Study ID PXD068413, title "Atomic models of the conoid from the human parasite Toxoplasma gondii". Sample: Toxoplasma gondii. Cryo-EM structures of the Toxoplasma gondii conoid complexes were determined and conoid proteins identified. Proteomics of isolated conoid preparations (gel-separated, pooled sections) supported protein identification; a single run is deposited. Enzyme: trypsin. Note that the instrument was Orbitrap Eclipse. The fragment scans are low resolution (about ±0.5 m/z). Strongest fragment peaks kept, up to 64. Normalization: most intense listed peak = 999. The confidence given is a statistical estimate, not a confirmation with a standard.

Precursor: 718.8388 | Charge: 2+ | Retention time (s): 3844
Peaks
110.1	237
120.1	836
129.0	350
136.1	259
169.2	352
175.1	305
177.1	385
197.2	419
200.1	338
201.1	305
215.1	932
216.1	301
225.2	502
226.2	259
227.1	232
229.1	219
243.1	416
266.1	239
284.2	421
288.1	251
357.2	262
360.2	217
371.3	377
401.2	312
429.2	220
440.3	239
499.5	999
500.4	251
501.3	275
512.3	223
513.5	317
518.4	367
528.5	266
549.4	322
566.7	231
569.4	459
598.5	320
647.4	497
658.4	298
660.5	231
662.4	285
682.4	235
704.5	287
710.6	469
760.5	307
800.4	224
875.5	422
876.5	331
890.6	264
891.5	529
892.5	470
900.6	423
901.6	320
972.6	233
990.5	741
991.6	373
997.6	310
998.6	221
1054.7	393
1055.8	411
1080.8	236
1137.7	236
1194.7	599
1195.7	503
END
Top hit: ELGFDDIEFSHK
Confidence: 0.99
Chemical formula: C65H93N15O22; Mass error: +0.8 ppm; Intensity explained: 39%; Species: Toxoplasma gondii; Neutral mass: 1435.663 Da; Stretches of unproven order: E1-L2, H11-K12
Matched peaks: 284.2: y2 +HK | 371.3: y3 +S | 518.4: y4 +F | 647.4: y5 +E | 760.5: y6 +I | 875.5: y7 +D | 990.5: y8 +D | 1137.7: y9 +F | 569.4: y9^2+ | 1194.7: y10 +G | 243.1: b2 +EL | 501.3: y4-17 | 972.6: y8-18 | 225.2: b2-18 | 429.2: b4-18 | 215.1: a2 | 110.1: immonium H | 120.1: immonium F | 991.6: y8 isotope | 1195.7: y10 isotope